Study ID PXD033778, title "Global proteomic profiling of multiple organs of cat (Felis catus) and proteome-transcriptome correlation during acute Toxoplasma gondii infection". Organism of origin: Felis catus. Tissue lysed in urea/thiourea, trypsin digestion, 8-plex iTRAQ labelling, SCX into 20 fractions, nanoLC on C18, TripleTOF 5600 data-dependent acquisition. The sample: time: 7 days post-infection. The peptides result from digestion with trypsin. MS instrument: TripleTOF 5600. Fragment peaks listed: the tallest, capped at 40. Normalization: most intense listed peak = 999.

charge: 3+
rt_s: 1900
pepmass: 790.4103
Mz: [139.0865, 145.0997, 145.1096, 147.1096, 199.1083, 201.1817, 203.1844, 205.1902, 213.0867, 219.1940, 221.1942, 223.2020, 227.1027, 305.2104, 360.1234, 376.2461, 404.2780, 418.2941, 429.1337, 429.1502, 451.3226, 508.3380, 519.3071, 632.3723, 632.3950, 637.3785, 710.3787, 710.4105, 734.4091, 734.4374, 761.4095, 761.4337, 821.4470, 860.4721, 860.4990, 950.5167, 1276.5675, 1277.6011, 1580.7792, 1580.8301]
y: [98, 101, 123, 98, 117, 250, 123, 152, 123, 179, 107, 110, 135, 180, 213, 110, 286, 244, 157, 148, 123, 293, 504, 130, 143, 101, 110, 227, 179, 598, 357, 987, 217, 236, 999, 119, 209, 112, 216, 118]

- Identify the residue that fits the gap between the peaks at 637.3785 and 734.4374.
  The interval measures 97.0589 and matches proline (P), residue mass 97.0528.

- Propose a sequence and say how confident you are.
  [+304.2054]-VDIEVPDM[+15.9949]SIESPEGK[+304.2054] [high]

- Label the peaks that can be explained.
  451.3226 = y1+; 508.3380 = y2+; 637.3785 = y3+; 734.4374 = y4+; 950.5167 = y6+; 404.2780 = b1+; 519.3071 = b2+; 632.3950 = b3+; 761.4337 = b4+; 860.4990 = b5+; 199.1083 = internal-PE-CO; 213.0867 = internal-PD; 227.1027 = internal-PE; 360.1234 = internal-PDM[+15.9949]; 305.2104 = intact tag

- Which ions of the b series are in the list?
  b1, b2, b3, b4 and b5.

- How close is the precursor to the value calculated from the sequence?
  Calculation gives m/z 790.4170, hence an error of -8.5 ppm.

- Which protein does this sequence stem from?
  AHNAK nucleoprotein (AHNAK, A0ABI8ARF9), residues 2335 to 2350.